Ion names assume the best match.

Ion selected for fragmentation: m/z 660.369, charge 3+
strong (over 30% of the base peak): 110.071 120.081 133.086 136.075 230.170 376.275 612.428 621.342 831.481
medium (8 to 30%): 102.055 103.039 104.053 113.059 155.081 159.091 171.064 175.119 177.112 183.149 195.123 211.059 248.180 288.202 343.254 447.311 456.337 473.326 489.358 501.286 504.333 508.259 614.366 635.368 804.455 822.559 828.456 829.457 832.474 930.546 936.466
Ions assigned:
102.055	immonium E
104.053	immonium M
136.075	immonium Y
230.170	intact tag
376.275	y1
504.333	y2
508.259	b2
621.342	b3
635.368	y3
831.481	b5
930.546	b6
936.466	y6
Assignment: [+229.1629]-DYLPIVLGDEMQK[+229.1629]
Estimated confidence: 0.99
Close rivals: none close
Elemental formula: C84[13C]8H149N17[15N]2O26S
Bond coverage: 8 of 12
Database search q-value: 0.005
Organism: Equus caballus
Measured neutral mass: 1978.085 Da

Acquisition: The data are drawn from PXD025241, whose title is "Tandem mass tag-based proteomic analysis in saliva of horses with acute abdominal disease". The sample was obtained from Equus caballus. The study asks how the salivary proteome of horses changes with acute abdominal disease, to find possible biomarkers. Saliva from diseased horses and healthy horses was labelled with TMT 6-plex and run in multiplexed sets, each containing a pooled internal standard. Sample details: material: saliva; mixed conditions: acute abdominal disease and healthy horses with pooled internal standard. Cleaved with trypsin. The instrument in this experiment was Q Exactive Plus.